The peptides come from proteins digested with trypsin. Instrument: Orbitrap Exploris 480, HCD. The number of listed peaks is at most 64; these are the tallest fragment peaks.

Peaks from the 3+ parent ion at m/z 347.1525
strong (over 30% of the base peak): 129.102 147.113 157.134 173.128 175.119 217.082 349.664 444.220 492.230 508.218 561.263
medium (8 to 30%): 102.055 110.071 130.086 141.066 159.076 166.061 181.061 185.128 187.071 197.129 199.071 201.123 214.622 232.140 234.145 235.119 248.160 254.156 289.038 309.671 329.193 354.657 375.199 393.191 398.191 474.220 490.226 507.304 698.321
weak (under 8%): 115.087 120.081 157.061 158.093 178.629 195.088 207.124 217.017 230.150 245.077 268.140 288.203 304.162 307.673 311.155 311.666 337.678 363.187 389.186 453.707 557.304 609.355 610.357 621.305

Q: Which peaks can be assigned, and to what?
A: y1 175.119 | y2 304.162 | y3 375.199 | y4 490.226 | y5 561.263 | y6 698.321 | y6²⁺ 349.664 | y7²⁺ 398.191 | b2 245.077 | y1-NH3 158.093 | y7-H2O²⁺ 389.186 | y8-H2O²⁺ 453.707 | a2 217.082 | imm(E) 102.055 | imm(H) 110.071

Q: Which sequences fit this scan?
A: DEPHADAER
Match confidence: confident
Other possibilities: none in contention

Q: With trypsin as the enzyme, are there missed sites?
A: It has none.